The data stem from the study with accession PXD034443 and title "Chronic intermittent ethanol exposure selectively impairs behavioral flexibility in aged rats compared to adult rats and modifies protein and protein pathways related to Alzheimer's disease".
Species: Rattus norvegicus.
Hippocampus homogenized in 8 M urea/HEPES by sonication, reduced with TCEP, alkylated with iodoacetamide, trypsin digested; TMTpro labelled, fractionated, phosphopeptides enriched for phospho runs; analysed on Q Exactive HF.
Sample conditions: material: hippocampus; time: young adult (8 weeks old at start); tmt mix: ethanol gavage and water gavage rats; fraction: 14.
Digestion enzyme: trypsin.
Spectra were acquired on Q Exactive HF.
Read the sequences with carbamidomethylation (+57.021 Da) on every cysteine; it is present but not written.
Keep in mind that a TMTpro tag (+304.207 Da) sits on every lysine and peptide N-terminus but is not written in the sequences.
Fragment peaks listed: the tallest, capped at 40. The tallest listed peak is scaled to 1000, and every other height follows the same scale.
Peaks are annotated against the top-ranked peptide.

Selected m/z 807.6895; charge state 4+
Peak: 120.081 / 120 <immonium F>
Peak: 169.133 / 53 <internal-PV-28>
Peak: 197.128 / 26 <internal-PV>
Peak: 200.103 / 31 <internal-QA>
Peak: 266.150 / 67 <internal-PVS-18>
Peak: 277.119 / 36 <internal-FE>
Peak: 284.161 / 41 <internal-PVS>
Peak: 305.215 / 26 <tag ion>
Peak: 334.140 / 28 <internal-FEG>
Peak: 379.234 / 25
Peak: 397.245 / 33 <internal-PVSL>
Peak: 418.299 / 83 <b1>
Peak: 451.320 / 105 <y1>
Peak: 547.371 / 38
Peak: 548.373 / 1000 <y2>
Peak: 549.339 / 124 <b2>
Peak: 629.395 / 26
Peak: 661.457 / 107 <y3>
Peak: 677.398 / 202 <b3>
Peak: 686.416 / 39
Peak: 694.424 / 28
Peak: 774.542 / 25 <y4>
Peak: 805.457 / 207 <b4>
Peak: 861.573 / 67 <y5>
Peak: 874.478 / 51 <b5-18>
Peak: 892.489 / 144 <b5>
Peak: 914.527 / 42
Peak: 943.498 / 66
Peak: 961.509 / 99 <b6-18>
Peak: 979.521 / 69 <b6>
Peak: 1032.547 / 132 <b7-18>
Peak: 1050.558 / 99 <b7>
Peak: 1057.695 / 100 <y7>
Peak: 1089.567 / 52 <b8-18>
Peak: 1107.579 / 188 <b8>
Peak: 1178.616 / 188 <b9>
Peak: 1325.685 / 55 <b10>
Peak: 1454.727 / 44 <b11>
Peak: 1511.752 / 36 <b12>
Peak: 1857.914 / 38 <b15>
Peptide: LMQQSSAGAFEGFQAQGQPVSLLPK
Confidence: 0.99
Theoretical neutral mass: 3226.7306 Da | Mass error: -0.5 ppm | Intensity explained: 93% | Cleavages seen: 19 of 24 | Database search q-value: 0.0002 | Precursor neutral mass: 3226.729 Da | Order taken from the database: F13-A15, Q16-Q18, P19-V20